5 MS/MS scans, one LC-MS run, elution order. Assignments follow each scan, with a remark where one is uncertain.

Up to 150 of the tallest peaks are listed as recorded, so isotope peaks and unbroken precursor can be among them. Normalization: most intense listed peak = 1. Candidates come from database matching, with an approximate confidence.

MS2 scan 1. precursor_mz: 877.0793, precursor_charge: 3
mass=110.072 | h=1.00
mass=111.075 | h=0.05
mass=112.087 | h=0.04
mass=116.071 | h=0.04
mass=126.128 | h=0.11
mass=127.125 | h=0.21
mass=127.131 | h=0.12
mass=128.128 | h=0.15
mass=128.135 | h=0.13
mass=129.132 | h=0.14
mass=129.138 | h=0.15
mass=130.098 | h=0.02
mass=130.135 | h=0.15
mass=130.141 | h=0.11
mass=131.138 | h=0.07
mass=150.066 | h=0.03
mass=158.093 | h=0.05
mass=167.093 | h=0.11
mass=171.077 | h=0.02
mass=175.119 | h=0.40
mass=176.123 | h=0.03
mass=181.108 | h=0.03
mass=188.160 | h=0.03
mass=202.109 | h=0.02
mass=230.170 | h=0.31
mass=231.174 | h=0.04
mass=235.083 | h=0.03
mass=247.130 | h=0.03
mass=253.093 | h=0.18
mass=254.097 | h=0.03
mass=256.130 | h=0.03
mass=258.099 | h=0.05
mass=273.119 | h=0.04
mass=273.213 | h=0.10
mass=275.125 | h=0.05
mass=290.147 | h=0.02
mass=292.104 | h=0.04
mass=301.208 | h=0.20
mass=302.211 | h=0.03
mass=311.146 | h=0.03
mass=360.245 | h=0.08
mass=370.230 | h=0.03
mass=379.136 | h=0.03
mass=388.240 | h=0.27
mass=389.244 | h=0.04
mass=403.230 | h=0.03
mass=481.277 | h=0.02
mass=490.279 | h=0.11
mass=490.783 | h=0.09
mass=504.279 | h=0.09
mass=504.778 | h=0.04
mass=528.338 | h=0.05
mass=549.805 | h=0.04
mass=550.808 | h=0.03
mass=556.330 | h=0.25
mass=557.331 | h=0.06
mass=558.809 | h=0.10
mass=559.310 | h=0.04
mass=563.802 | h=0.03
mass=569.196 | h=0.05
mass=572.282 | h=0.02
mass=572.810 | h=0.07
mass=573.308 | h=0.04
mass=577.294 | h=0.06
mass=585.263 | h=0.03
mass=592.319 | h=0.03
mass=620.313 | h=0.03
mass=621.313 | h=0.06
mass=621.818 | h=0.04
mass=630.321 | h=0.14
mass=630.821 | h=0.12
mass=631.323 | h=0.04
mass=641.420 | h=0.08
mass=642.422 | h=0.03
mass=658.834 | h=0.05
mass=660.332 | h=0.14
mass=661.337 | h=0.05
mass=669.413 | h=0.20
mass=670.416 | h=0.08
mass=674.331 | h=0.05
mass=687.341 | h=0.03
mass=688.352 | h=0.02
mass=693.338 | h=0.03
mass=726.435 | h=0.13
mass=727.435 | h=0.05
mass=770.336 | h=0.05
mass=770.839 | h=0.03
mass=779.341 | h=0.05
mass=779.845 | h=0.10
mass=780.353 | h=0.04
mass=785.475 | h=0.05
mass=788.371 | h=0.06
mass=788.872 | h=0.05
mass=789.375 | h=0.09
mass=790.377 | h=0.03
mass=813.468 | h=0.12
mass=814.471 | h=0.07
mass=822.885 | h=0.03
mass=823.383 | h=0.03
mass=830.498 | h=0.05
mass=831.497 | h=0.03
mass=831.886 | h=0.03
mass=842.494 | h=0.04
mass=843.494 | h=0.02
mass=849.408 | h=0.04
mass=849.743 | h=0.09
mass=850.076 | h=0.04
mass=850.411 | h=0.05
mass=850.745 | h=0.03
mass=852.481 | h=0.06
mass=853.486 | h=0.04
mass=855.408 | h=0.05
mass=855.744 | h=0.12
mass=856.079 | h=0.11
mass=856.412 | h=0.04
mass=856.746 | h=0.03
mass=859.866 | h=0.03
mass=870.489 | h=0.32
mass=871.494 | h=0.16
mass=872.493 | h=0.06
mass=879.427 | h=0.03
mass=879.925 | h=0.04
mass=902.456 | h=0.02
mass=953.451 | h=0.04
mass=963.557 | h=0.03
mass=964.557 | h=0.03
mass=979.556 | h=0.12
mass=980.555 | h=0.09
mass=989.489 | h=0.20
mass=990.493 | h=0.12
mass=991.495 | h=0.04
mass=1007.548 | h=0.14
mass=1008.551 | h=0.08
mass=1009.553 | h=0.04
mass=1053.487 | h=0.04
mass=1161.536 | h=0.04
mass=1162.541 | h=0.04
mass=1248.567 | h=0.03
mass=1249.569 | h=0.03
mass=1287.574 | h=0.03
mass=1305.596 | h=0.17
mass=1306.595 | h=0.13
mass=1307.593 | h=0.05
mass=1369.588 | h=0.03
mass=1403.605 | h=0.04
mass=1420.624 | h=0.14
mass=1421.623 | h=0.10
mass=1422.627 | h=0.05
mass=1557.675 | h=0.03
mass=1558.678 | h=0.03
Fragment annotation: 175.119 is y1, 290.147 is y2, 403.230 is y3, 577.294 is y5, 1053.487 is y9, 1369.588 is y13, 301.208 is b1, 388.240 is b2, 556.330 is b4, 669.413 is b5, 726.435 is b6, 813.468 is b7, 870.489 is b8, 1007.548 is b9, 504.279 is b9++, 572.810 is b10++, 630.321 is b11++, 658.834 is b12++, 788.371 is b15++, 831.886 is b16++, 158.093 is y1-NH3, 273.119 is y2-NH3, 660.332 is y6-CH4SO, 789.375 is y7-CH4SO, 902.456 is y8-CH4SO, 989.489 is y9-CH4SO, 1161.536 is y11-CH4SO, 1248.567 is y12-CH4SO, 1305.596 is y13-CH4SO, 1420.624 is y14-CH4SO, 1557.675 is y15-CH4SO, 370.230 is b2-H2O, 852.481 is b8-H2O, 563.802 is b10-H2O++, 621.313 is b11-H2O++, 693.338 is b13-H2O++, 822.885 is b16-H2O++, 879.427 is b17-H2O++, 273.213 is a1, 360.245 is a2, 528.338 is a4, 641.420 is a5, 785.475 is a7, 842.494 is a8, 979.556 is a9, 855.408 is precursor-CH4SO+++, 247.130 is internal HH-CO, 253.093 is internal HD, 256.130 is internal SPA, 275.125 is internal HH, 110.072 is imm H, 112.087 is imm R-NH3, 230.170 is tag ion, 126.128 is reporter, 127.125 is reporter, 127.131 is reporter, 128.128 is reporter, 128.135 is reporter, 129.132 is reporter, 129.138 is reporter, 130.135 is reporter, 130.141 is reporter, 131.138 is reporter, 111.075 is imm H M+1, 176.123 is y1 M+1, 231.174 is tag ion M+1, 254.097 is internal HD M+1, 302.211 is b1 M+1, 389.244 is b2 M+1, 504.778 is b9++ M+1, 557.331 is b4 M+1, 573.308 is b10++ M+1, 621.818 is b11-H2O++ M+1, 630.821 is b11++ M+1, 631.323 is b11++ M+2, 642.422 is a5 M+1, 661.337 is y6-CH4SO M+1, 670.416 is b5 M+1, 727.435 is b6 M+1, 788.872 is b15++ M+1, 790.377 is y7-CH4SO M+1, 814.471 is b7 M+1, 823.383 is b16-H2O++ M+1, 843.494 is a8 M+1, 853.486 is b8-H2O M+1, 855.744 is precursor-CH4SO+++ M+1, 856.079 is precursor-CH4SO+++ M+2, 856.412 is precursor-CH4SO+++ M+3, 871.494 is b8 M+1, 872.493 is b8 M+2, 879.925 is b17-H2O++ M+1, 980.555 is a9 M+1, 990.493 is y9-CH4SO M+1, 991.495 is y9-CH4SO M+2, 1008.551 is b9 M+1, 1009.553 is b9 M+2, 1162.541 is y11-CH4SO M+1, 1249.569 is y12-CH4SO M+1, 1306.595 is y13-CH4SO M+1, 1307.593 is y13-CH4SO M+2, 1421.623 is y14-CH4SO M+1, 1422.627 is y14-CH4SO M+2, 1558.678 is y15-CH4SO M+1
First choice: (tmt)-ASPALGSGHHDGSGDSLEM(ox)SSLDR via the M+1 peak
Posterior probability: 99%

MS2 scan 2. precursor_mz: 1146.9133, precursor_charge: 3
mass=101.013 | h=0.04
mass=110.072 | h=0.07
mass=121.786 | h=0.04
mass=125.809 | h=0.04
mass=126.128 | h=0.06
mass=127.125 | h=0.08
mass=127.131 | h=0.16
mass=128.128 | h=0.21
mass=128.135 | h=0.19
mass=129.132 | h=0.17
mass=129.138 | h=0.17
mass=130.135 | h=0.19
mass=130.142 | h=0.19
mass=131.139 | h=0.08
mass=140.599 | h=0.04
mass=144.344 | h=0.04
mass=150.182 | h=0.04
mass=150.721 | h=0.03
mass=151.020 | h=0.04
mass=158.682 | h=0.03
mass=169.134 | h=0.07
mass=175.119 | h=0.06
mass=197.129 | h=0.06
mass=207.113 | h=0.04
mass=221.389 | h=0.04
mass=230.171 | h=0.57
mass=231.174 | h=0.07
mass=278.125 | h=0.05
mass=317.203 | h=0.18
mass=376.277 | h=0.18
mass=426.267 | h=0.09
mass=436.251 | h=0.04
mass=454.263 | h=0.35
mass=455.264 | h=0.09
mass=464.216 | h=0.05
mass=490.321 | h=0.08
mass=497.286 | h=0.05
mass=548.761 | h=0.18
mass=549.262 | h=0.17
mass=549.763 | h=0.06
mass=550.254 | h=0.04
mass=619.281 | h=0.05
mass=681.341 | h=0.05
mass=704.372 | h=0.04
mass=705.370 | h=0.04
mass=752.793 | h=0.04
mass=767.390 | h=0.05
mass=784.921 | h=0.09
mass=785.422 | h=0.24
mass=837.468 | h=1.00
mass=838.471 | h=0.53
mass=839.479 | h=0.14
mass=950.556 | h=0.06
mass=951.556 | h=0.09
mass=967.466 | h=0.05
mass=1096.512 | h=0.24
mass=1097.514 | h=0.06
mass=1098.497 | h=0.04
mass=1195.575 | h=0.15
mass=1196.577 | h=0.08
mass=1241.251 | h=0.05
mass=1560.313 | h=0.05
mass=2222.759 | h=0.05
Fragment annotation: 376.277 is y1, 490.321 is y2, 837.468 is y5, 950.556 is y6, 784.921 is y12++, 317.203 is b1, 454.263 is b2, 767.390 is b5, 967.466 is b7, 1096.512 is b8, 548.761 is b8++, 1195.575 is b9, 436.251 is b2-H2O, 426.267 is a2, 169.134 is internal VP-CO, 197.129 is internal VP, 619.281 is internal PPEGTH, 110.072 is imm H, 230.171 is tag ion, 126.128 is reporter, 127.125 is reporter, 127.131 is reporter, 128.128 is reporter, 128.135 is reporter, 129.132 is reporter, 129.138 is reporter, 130.135 is reporter, 130.142 is reporter, 131.139 is reporter, 231.174 is tag ion M+1, 455.264 is b2 M+1, 549.262 is b8++ M+1, 549.763 is b8++ M+2, 785.422 is y12++ M+1, 838.471 is y5 M+1, 839.479 is y5 M+2, 951.556 is y6 M+1, 1097.514 is b8 M+1, 1196.577 is b9 M+1
First choice: (tmt)-SHPSEAEEVPVSFDQPPEGTHLPSYNK(tmt) via the M+2 peak
Posterior probability: 90%

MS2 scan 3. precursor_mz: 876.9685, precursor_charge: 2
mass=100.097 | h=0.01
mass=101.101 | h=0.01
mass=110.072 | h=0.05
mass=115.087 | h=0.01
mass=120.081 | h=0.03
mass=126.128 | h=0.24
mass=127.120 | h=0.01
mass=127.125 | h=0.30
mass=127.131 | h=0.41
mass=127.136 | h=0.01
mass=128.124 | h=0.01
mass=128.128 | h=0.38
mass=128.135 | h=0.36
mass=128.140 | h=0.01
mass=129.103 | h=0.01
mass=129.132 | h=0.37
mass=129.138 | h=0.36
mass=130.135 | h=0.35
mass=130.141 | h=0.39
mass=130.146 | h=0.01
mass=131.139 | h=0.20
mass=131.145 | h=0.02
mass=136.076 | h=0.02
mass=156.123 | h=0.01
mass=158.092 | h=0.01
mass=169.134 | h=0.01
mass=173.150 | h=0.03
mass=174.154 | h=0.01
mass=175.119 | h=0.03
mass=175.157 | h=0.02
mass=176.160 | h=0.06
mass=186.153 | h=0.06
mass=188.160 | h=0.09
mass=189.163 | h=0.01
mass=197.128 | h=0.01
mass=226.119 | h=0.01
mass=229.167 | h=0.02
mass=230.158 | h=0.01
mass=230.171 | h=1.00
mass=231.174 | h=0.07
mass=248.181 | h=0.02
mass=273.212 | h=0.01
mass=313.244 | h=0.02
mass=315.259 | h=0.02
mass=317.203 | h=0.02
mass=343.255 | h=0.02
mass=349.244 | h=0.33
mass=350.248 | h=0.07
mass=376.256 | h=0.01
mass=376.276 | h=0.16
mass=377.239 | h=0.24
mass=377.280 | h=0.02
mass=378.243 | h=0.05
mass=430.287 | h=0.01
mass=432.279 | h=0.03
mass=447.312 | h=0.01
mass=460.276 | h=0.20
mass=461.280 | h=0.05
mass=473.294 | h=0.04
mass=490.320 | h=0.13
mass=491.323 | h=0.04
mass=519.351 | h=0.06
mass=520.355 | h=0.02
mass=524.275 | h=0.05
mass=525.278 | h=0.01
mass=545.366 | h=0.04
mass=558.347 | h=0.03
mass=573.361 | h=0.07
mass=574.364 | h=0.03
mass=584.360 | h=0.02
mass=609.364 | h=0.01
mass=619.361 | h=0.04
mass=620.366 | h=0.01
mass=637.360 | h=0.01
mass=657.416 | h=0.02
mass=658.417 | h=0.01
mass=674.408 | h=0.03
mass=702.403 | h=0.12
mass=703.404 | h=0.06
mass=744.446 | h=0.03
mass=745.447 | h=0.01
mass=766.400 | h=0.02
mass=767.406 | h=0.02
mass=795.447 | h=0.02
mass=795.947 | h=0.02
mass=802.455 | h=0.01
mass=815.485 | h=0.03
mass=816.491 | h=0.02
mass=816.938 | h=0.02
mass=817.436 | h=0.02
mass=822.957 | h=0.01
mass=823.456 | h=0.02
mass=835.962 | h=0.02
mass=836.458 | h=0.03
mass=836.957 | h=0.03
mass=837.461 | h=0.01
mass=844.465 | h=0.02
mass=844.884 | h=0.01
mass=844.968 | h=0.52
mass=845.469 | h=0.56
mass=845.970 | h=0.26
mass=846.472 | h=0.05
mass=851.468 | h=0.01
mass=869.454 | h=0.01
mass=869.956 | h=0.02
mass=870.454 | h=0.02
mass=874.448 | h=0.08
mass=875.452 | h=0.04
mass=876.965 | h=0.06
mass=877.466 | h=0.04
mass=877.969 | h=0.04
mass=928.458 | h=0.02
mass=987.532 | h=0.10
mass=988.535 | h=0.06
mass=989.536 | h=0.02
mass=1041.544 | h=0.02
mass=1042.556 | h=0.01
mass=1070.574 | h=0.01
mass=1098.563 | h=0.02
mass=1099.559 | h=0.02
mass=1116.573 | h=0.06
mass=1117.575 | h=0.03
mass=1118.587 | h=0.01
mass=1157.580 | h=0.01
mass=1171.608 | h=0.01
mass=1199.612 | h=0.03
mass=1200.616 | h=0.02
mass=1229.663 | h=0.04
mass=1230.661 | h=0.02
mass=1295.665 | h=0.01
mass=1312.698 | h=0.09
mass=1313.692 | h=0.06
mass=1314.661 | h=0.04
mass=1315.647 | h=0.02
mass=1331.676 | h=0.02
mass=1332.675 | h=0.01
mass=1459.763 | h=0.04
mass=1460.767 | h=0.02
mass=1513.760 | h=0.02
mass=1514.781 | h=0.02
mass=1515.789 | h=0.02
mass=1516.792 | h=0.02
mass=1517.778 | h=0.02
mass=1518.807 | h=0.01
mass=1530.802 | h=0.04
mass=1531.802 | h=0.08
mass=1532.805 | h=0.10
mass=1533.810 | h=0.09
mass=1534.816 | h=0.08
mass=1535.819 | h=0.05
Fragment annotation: 376.276 is y1, 490.320 is y2, 619.361 is y3, 702.403 is y4, 874.448 is y6, 987.532 is y7, 1116.573 is y8, 1229.663 is y9, 377.239 is b1, 524.275 is b2, 637.360 is b3, 766.400 is b4, 473.294 is y2-NH3, 1098.563 is y8-H2O, 1312.698 is y10-CH4SO, 460.276 is b2-CH4SO, 573.361 is b3-CH4SO, 815.485 is b5-CH4SO, 1070.574 is b8-CH4SO, 1199.612 is b9-CH4SO, 349.244 is a1, 609.364 is a3, 844.968 is precursor-CH4SO++, 876.965 is precursor++, 120.081 is imm F, 230.171 is tag ion, 126.128 is reporter, 127.120 is reporter, 127.125 is reporter, 127.131 is reporter, 127.136 is reporter, 128.124 is reporter, 128.128 is reporter, 128.135 is reporter, 128.140 is reporter, 129.132 is reporter, 129.138 is reporter, 130.135 is reporter, 130.141 is reporter, 130.146 is reporter, 131.139 is reporter, 131.145 is reporter, 231.174 is tag ion M+1, 350.248 is a1 M+1, 377.280 is y1 M+1, 378.243 is b1 M+1, 461.280 is b2-CH4SO M+1, 491.323 is y2 M+1, 525.278 is b2 M+1, 574.364 is b3-CH4SO M+1, 620.366 is y3 M+1, 703.404 is y4 M+1, 816.491 is b5-CH4SO M+1, 845.469 is precursor-CH4SO++ M+1, 845.970 is precursor-CH4SO++ M+2, 846.472 is precursor-CH4SO++ M+3, 875.452 is y6 M+1, 877.466 is precursor++ M+1, 877.969 is precursor++ M+2, 988.535 is y7 M+1, 989.536 is y7 M+2, 1099.559 is y8-H2O M+1, 1117.575 is y8 M+1, 1118.587 is y8 M+2, 1200.616 is b9-CH4SO M+1, 1230.661 is y9 M+1, 1313.692 is y10-CH4SO M+1
First choice: (tmt)-FM(ox)IELDGT(-h2o)ENK(tmt)
Posterior probability: 55%
Alternative assignments: (tmt)-FM(ox)IELD(-h2o)GTENK(tmt) [35%]

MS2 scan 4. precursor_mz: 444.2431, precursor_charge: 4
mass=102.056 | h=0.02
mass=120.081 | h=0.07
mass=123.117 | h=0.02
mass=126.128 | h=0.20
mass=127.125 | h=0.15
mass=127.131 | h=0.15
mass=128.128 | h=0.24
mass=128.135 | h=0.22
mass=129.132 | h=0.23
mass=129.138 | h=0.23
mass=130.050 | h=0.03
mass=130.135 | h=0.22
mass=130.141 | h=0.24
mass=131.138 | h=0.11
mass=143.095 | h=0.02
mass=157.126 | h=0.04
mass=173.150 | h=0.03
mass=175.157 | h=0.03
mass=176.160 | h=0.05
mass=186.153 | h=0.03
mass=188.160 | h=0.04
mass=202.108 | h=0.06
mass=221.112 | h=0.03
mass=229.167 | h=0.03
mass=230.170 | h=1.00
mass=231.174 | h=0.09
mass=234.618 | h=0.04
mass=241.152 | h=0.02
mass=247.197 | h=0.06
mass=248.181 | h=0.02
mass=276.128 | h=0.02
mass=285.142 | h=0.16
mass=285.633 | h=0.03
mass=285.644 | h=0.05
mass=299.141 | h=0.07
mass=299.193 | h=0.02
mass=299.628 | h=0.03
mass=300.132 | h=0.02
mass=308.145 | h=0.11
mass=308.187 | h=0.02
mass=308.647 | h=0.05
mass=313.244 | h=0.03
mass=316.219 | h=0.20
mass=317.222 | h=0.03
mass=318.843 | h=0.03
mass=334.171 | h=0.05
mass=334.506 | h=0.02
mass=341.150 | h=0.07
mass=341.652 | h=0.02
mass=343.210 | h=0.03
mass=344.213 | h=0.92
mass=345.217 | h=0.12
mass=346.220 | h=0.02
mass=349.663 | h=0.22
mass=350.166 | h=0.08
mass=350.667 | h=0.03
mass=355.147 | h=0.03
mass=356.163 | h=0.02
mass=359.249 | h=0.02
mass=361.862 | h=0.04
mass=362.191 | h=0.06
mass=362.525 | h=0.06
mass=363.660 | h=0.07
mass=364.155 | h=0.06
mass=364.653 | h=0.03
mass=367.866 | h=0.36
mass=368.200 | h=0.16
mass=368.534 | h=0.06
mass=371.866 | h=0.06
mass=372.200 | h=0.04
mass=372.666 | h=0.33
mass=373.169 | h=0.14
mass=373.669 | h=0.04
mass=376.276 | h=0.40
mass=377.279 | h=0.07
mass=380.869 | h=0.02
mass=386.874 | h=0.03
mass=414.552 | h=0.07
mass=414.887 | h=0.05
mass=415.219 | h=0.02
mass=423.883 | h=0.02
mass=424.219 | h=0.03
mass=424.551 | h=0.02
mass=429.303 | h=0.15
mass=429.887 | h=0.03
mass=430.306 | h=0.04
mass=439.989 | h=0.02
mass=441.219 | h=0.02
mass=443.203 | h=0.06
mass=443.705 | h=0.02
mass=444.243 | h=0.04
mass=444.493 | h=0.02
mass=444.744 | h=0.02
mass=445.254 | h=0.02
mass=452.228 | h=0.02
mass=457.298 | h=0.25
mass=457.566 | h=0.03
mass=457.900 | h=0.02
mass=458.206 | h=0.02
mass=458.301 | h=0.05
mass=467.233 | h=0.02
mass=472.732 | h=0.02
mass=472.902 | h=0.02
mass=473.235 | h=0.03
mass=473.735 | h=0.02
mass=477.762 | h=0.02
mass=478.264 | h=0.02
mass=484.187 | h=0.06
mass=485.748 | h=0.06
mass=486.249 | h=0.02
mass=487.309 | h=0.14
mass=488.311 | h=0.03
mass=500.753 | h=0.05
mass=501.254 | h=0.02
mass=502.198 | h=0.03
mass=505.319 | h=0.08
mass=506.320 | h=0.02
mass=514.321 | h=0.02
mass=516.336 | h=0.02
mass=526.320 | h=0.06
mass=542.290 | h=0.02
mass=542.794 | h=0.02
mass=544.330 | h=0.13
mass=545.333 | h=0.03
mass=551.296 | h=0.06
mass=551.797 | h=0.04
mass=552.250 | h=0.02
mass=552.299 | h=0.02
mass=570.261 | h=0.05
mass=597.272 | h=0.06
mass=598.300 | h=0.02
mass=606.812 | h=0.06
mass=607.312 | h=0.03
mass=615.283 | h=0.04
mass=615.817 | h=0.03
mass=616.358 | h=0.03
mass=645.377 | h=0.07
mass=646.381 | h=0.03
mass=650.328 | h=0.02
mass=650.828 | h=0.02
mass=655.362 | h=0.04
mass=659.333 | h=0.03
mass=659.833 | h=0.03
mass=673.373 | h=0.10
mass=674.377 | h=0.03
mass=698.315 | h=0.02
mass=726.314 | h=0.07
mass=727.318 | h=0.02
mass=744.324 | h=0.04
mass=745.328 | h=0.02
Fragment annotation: none
First choice: no peptide assigned

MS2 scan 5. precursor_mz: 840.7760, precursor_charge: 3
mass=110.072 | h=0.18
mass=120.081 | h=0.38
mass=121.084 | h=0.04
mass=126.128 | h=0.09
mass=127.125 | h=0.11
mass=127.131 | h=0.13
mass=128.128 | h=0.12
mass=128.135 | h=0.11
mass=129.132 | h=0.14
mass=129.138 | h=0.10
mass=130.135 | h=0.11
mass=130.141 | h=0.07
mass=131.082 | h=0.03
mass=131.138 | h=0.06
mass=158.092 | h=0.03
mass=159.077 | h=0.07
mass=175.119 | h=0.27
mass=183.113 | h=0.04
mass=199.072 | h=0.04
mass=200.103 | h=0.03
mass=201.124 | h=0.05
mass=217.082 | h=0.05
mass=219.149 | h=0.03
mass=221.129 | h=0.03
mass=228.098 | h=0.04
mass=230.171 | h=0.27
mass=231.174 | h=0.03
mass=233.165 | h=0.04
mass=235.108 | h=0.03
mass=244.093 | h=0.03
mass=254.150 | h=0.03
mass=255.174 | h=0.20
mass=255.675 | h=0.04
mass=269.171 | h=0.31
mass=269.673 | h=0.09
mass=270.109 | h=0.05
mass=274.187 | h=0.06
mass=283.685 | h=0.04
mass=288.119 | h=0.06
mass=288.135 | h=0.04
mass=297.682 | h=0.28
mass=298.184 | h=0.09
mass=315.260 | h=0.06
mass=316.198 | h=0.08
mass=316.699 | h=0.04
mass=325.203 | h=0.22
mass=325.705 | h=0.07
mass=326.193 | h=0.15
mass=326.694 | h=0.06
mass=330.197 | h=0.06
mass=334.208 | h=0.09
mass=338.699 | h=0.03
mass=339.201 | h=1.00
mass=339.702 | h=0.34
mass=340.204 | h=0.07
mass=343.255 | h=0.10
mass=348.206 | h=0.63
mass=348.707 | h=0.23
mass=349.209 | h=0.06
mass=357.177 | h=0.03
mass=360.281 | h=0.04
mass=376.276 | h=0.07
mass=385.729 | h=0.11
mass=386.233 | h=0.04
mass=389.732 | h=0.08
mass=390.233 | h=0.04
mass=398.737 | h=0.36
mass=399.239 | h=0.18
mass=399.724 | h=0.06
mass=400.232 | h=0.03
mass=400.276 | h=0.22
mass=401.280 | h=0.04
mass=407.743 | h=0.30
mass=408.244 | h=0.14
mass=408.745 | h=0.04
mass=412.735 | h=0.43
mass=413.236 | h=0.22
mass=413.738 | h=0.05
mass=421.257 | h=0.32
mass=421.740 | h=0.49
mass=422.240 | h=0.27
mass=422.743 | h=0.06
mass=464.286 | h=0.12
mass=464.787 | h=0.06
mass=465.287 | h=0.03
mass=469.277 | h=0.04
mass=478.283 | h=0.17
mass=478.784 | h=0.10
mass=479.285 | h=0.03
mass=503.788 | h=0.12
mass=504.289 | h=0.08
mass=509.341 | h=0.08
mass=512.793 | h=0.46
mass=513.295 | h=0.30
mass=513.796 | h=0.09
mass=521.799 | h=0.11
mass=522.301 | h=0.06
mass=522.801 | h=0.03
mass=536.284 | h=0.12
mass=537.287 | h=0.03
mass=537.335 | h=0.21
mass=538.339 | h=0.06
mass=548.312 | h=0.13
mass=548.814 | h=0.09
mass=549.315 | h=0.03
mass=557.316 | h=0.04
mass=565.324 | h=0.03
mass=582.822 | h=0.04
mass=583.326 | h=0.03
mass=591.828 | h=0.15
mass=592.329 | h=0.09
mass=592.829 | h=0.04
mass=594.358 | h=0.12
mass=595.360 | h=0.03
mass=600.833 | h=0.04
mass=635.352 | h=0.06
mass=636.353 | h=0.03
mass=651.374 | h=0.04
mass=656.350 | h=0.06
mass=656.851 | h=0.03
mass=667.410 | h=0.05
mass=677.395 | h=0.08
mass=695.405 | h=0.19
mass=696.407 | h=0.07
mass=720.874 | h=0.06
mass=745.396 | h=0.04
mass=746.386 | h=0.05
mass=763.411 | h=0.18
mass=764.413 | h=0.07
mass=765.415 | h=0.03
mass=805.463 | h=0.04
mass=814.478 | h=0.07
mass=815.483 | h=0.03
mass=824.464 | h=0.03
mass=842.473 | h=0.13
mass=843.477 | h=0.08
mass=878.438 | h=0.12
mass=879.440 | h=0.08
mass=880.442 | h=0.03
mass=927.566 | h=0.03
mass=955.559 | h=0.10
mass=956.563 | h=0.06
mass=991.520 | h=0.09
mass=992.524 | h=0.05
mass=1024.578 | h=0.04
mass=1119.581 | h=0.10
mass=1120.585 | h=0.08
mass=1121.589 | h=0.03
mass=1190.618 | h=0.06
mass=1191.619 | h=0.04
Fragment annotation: 175.119 is y1, 274.187 is y2, 421.257 is y3, 536.284 is y4, 635.352 is y5, 763.411 is y6, 878.438 is y7, 991.520 is y8, 1119.581 is y10, 1190.618 is y11, 343.255 is b1, 400.276 is b2, 537.335 is b3, 269.171 is b3++, 594.358 is b4, 297.682 is b4++, 695.405 is b5, 348.206 is b5++, 842.473 is b6, 421.740 is b6++, 955.559 is b7, 478.283 is b7++, 521.799 is b8++, 557.316 is b9++, 600.833 is b10++, 158.092 is y1-NH3, 745.396 is y6-H2O, 746.386 is y6-NH3, 677.395 is b5-H2O, 339.201 is b5-H2O++, 824.464 is b6-H2O, 412.735 is b6-H2O++, 469.277 is b7-H2O++, 1024.578 is b8-H2O, 512.793 is b8-H2O++, 548.312 is b9-H2O++, 591.828 is b10-H2O++, 656.350 is b11-H2O++, 315.260 is a1, 509.341 is a3, 667.410 is a5, 814.478 is a6, 927.566 is a7, 131.082 is internal GT-CO, 159.077 is internal GT, 183.113 is internal LS-H2O, 199.072 is internal SE-H2O, 200.103 is internal AGA, 201.124 is internal LS, 217.082 is internal SE, 244.093 is internal DQ, 270.109 is internal ASE-H2O, 288.119 is internal ASE, 357.177 is internal LDQ, 110.072 is imm H, 120.081 is imm F, 230.171 is tag ion, 126.128 is reporter, 127.125 is reporter, 127.131 is reporter, 128.128 is reporter, 128.135 is reporter, 129.132 is reporter, 129.138 is reporter, 130.135 is reporter, 130.141 is reporter, 131.138 is reporter, 121.084 is imm F M+1, 231.174 is tag ion M+1, 269.673 is b3++ M+1, 298.184 is b4++ M+1, 339.702 is b5-H2O++ M+1, 340.204 is b5-H2O++ M+2, 348.707 is b5++ M+1, 349.209 is b5++ M+2, 401.280 is b2 M+1, 413.236 is b6-H2O++ M+1, 413.738 is b6-H2O++ M+2, 422.240 is b6++ M+1, 422.743 is b6++ M+2, 478.784 is b7++ M+1, 479.285 is b7++ M+2, 513.295 is b8-H2O++ M+1, 513.796 is b8-H2O++ M+2, 522.301 is b8++ M+1, 522.801 is b8++ M+2, 537.287 is y4 M+1, 538.339 is b3 M+1, 548.814 is b9-H2O++ M+1, 549.315 is b9-H2O++ M+2, 592.329 is b10-H2O++ M+1, 592.829 is b10-H2O++ M+2, 595.360 is b4 M+1, 636.353 is y5 M+1, 656.851 is b11-H2O++ M+1, 696.407 is b5 M+1, 764.413 is y6 M+1, 765.415 is y6 M+2, 815.483 is a6 M+1, 843.477 is b6 M+1, 879.440 is y7 M+1, 880.442 is y7 M+2, 956.563 is b7 M+1, 992.524 is y8 M+1, 1120.585 is y10 M+1, 1121.589 is y10 M+2, 1191.619 is y11 M+1
First choice: (tmt)-IGHGTFLSASEAGALDQVDFVR via the M+1 peak
Posterior probability: 99%

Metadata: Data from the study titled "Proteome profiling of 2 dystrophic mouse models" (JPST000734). Species: Mus musculus. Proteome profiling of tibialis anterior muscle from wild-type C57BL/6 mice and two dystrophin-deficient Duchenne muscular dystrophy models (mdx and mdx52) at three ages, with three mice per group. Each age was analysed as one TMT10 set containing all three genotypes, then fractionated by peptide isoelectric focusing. Sample conditions: strain: C57BL/6 background; material: tibialis anterior muscle; health: mixed: healthy and Duchenne muscular dystrophy models; time: 16 weeks of age; multiplexed genotypes: wild type, mdx, mdx52 (3 mice each); fraction: IEF fraction 55. The proteins had been digested by trypsin. Fragmentation was carried out by HCD, with Q Exactive as the instrument.